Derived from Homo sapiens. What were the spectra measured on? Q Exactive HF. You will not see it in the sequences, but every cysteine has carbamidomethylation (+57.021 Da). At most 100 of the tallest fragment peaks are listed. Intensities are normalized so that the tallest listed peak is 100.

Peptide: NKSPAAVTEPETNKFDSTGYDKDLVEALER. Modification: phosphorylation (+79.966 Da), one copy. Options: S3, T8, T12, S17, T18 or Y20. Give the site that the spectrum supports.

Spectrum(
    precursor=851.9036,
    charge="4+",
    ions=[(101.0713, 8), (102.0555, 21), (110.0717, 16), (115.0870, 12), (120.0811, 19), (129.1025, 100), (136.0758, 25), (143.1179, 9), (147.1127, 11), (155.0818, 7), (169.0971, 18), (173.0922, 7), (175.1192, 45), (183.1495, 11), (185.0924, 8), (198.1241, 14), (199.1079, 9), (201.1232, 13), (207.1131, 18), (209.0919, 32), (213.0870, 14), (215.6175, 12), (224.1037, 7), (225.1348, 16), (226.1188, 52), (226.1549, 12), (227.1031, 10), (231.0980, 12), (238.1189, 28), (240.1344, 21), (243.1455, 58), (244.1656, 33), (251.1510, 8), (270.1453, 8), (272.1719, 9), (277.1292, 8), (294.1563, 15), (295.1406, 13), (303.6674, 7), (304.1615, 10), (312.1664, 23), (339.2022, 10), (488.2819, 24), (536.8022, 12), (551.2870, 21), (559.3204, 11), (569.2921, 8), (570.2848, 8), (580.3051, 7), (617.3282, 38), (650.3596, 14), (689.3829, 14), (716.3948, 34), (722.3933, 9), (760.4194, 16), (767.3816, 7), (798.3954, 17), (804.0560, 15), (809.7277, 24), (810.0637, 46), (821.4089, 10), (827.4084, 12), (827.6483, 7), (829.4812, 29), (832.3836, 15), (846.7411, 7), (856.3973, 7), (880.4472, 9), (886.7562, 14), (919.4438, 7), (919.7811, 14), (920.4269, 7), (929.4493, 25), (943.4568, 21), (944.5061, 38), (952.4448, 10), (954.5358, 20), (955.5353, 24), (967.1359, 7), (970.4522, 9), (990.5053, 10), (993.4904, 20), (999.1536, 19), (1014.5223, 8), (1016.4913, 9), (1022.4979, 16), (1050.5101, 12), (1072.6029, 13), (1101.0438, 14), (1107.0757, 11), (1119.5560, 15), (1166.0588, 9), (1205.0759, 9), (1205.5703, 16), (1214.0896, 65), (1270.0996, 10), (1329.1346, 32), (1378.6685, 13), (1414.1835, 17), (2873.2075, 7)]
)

The peptide is NKS(ph)PAAVTEPETNKFDSTGYDKDLVEALER, with the modification on S3. A fit to y27+++ at 999.1536, y23++ at 1329.1346 and y25++ at 1414.1835 is obtained with S3 and not with T8. Fits S3, not T12: y21+++ at 809.7277, y21++ at 1214.0896 and y23++ at 1329.1346. The fragment evidence, y16++ at 929.4493, y21++ at 1214.0896 and y23++ at 1329.1346, agrees with S3 but not with S17.

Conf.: high, 99%
Interpreted peaks: 102.06 Imm-E; 120.08 Imm-F; 136.08 Imm-Y; 169.10 internal-PA; 175.12 y1; 199.11 internal-EP-CO; 201.12 internal-VT; 209.09 internal-EP-H2O; 213.09 internal-TE-H2O; 225.13 b2-H2O; 226.12 b2-NH3; 227.10 internal-EP; 231.10 internal-TE; 240.13 internal-PAA; 243.15 b2; 304.16 y2; 312.17 b3-H3PO4; 339.20 internal-PAAV; 488.28 y4; 536.80 y9++; 551.29 b6-H3PO4; 569.29 internal-PAAVTE; 570.28 internal-PETNK; 617.33 y5; 650.36 b7-H3PO4; 716.39 y6; 798.40 y14++; 809.73 y21+++; 810.06 y21+++ M+1; 827.41 p-H3PO4++++; 827.65 p-H3PO4++++ M+1; 829.48 y7; 880.45 b9-H3PO4; 919.44 y24+++; 919.78 y24+++ M+1; 929.45 y16++; 944.51 y8; 993.49 y17++; 999.15 y27+++; 1050.51 y18++; 1072.60 y9; 1101.04 y19++; 1205.08 y21-H2O++; 1205.57 y21-NH3++; 1214.09 y21++; 1270.10 y22-NH3++; 1329.13 y23++; 1378.67 y24++; 1414.18 y25++